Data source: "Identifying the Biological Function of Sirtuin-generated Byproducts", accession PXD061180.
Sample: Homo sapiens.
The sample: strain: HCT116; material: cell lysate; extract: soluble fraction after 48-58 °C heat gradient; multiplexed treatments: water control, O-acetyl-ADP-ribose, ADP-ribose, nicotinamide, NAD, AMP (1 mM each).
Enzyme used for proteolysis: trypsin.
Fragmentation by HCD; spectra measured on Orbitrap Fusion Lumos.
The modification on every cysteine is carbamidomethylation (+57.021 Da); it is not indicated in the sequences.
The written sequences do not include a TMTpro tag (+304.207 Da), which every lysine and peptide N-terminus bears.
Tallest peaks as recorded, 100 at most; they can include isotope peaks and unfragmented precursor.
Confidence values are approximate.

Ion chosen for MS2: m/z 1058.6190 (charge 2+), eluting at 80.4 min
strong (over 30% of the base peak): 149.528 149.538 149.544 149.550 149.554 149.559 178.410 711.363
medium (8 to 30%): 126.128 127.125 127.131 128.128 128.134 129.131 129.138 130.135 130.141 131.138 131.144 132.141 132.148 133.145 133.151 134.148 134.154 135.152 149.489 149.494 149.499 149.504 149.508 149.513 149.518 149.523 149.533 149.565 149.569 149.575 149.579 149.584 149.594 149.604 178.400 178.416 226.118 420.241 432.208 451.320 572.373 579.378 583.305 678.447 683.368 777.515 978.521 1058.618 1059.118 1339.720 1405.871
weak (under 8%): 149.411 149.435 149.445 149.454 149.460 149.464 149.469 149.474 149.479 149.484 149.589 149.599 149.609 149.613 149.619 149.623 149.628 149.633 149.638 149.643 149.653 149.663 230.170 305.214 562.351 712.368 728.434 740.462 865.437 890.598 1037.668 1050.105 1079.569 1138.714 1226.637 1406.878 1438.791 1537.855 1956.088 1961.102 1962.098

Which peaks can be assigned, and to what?
tag reporter at 126.128; tag reporter at 127.125; tag reporter at 127.131; tag reporter at 128.128; tag reporter at 128.134; tag reporter at 129.131; tag reporter at 129.138; tag reporter at 130.135; tag reporter at 130.141; tag reporter at 131.138; tag reporter at 131.144; tag reporter at 132.141; tag reporter at 132.148; tag reporter at 133.145; tag reporter at 133.151; tag reporter at 134.148; tag reporter at 134.154; tag reporter at 135.152; tag ion at 305.214; b1 at 420.241; y1 at 451.320; y2-NH3 at 562.351; y2 at 579.378; b2 at 583.305; y3 at 678.447; a3 at 683.368; b3 at 711.363; b3 iso1 at 712.368; y4 at 777.515; b5 at 865.437; y5 at 890.598; b6 at 978.521; y6 at 1037.668; p-NH3++ at 1050.105; p++ at 1058.618; p++ iso1 at 1059.118; b7 at 1079.569; y7 at 1138.714; b8 at 1226.637; b9 at 1339.720; y10 at 1405.871; y10 iso1 at 1406.878; b10 at 1438.791; b11 at 1537.855

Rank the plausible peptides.
DYQPGITFIVVQK
Confidence: very strong, 99%